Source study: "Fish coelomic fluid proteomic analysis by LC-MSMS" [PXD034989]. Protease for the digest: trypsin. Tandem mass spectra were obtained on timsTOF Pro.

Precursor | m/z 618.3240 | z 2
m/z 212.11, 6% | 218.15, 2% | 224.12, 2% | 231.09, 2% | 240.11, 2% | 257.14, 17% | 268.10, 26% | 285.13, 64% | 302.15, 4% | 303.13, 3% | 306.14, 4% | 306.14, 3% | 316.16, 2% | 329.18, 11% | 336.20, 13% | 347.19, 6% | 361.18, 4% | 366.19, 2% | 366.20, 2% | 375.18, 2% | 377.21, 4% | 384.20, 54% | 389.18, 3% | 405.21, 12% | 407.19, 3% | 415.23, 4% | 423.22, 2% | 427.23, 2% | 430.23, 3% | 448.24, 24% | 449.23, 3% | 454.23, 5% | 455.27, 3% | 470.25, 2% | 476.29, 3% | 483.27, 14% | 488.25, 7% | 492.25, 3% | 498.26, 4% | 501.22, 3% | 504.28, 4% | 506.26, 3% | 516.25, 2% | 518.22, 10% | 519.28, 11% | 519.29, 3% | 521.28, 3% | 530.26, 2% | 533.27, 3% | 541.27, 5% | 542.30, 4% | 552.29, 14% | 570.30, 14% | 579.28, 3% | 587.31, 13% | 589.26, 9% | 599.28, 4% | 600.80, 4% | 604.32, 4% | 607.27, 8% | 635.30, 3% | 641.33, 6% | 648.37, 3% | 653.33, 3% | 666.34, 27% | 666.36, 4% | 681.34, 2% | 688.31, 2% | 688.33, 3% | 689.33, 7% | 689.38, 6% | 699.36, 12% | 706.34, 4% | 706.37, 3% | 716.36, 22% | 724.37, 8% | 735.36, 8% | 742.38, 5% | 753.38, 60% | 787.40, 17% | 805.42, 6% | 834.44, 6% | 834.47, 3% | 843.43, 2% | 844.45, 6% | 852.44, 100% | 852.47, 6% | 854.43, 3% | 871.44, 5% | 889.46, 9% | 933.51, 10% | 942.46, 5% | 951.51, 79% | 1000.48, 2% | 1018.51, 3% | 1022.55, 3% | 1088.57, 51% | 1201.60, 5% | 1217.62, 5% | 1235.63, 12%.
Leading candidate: FHVVSFATEAK
P(correct): 0.99
Modified residues: none; Matched intensity: 67%; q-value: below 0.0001; Protein match: C3/C5 convertase (si:ch1073-280e3.1, A0A8C9ZQZ6); Location: 313-323; Precursor neutral mass: 1234.633 Da
Annotated peaks:
218.15 y2
347.19 y3
448.24 y4
519.28 y5
666.34 y6
753.38 y7
852.44 y8
951.51 y9
1088.57 y10
285.13 b2
384.20 b3
483.27 b4
570.30 b5
889.46 b8
1018.51 b9
329.18 y3-H2O
430.23 y4-H2O
735.36 y7-H2O
834.44 y8-H2O
933.51 y9-H2O
366.19 b3-H2O
552.29 b5-H2O
699.36 b6-H2O
871.44 b8-H2O
1000.48 b9-H2O
257.14 a2
455.27 a4
542.30 a5
1235.63 parent
306.14 internal-SFA
336.20 internal-HVV
405.21 internal-VSFA
407.19 internal-SFAT